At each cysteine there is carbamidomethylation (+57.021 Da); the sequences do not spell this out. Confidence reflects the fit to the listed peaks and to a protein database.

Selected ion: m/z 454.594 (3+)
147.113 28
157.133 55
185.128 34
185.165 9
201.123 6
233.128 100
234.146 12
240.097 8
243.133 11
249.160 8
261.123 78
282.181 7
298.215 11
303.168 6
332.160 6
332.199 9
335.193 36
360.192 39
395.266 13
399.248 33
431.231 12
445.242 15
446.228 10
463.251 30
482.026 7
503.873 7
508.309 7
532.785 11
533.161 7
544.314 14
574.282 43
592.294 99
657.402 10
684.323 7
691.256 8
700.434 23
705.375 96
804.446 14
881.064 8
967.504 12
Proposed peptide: ALIPYVIEQTSK
Reliability: almost certain
Modifications: none; Chemical formula: C63H104N14O19; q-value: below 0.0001; Organism: Bdellovibrio bacteriovorus
Explained peaks: 147.113 = y1 | 157.133 = a2 | 185.128 = b2 | 233.128 = PY-CO internal | 234.146 = y2 | 243.133 = IE internal | 261.123 = PY internal | 298.215 = b3 | 335.193 = y3 | 360.192 = PYV internal | 395.266 = b4 | 445.242 = y4-H2O | 446.228 = y4-NH3 | 463.251 = y4 | 532.785 = y9^2+ | 574.282 = y5-H2O | 592.294 = y5 | 657.402 = b6 | 705.375 = y6 | 804.446 = y7 | 967.504 = y8

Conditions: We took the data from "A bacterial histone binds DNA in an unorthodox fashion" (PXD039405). Conditions of this sample: organism: Bdellovibrio bacteriovorus; material: cells; extract: whole cell extract; method: Q Exactive, HCD, 120 min gradient. Digestion: trypsin. MS2 fragmentation method: HCD.